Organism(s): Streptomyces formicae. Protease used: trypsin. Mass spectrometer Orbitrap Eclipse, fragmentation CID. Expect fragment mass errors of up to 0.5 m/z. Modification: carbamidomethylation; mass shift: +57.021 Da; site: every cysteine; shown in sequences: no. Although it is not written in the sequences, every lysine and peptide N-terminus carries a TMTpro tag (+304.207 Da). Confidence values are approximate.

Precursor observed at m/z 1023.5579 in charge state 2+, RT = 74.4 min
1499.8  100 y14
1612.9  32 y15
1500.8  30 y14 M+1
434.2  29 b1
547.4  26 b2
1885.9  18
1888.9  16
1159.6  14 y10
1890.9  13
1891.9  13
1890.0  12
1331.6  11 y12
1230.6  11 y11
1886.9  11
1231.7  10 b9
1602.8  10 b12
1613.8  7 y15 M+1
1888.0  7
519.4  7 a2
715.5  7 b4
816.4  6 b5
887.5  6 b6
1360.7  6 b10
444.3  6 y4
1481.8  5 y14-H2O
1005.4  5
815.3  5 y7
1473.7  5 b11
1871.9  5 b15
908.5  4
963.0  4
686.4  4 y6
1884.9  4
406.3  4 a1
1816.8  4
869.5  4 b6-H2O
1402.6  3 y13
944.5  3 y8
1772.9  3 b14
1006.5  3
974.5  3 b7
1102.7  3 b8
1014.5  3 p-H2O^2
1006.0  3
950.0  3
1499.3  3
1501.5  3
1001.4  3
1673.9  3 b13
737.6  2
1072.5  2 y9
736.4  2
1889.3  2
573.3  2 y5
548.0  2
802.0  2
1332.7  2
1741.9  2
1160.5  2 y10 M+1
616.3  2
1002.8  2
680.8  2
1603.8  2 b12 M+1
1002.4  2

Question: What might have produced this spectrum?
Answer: ELPATASQEEIEAVVR
Certainty: high

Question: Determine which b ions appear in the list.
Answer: b1, b2, b4, b5, b6, b7, b8, b9, b10, b11, b12, b13, b14 and b15.

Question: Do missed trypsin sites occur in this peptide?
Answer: Missed sites: 0.

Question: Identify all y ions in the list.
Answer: y4, y5, y6, y7, y8, y9, y10, y11, y12, y13, y14 and y15.

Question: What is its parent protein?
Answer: Bifunctional protein FolD (folD, A0A291QER5), residues 68 to 83.